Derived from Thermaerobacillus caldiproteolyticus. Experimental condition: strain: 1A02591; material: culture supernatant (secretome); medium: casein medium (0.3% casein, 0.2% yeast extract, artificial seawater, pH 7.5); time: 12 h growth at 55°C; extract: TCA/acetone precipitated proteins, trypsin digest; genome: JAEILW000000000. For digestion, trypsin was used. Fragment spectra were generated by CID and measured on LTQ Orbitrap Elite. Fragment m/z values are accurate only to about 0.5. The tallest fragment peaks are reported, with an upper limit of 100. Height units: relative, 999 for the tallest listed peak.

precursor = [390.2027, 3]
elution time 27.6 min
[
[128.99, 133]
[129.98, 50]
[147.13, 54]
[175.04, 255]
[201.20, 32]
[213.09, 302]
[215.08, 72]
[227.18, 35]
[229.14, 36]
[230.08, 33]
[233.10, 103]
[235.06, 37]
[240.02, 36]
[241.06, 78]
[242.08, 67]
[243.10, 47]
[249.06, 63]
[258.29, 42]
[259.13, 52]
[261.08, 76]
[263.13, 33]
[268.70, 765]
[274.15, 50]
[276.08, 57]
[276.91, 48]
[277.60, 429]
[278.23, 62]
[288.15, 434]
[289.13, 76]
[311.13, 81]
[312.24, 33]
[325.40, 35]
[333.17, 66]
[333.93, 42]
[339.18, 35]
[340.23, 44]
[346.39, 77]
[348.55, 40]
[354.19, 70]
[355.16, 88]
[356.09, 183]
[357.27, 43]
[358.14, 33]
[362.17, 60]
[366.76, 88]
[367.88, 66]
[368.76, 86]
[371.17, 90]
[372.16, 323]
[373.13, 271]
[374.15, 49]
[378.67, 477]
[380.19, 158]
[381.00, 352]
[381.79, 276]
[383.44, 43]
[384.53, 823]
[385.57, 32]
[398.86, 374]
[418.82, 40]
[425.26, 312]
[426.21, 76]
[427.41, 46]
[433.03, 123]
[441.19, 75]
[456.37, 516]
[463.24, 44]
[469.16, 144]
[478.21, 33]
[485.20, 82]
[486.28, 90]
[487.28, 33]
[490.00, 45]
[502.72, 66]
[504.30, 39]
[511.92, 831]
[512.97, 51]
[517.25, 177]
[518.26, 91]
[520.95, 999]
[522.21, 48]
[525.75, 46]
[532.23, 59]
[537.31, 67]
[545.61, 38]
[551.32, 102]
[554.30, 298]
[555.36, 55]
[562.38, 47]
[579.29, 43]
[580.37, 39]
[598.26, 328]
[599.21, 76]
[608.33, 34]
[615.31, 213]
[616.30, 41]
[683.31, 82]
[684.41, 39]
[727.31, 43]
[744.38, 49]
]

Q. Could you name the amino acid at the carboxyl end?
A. It is arginine (R).

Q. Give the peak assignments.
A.
| m/z | ion |
|---|---|
| 520.95 | y8 2+ |
| 384.53 | parent-H2O 3+ |
| 456.37 | y7 2+ |
| 288.15 | y2 |
| 277.60 | y4 2+ |
| 398.86 | y6 2+ |
| 425.26 | y3 |
| 213.09 | y3 2+ |
| 554.30 | y4 |
| 175.04 | y1 |
| 615.31 | b5 |
| 356.09 | b3-NH3 |
| 486.28 | b4 |
| 355.16 | b3-H2O |
| 683.31 | y5 |
| 426.21 | y3 13C |
| 555.36 | y4 13C |
| 744.38 | b6 |
| 357.27 | b3-NH3 13C |
| 616.30 | b5 13C |
| 684.41 | y5 13C |
| 487.28 | b4 13C |

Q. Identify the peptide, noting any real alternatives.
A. KEDLEEHLR
Certainty: secure, 99%

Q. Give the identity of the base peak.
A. Ion: y8 2+. m/z: 520.95. Corresponds to the last 8 residues (EDLEEHLR), charge 2+.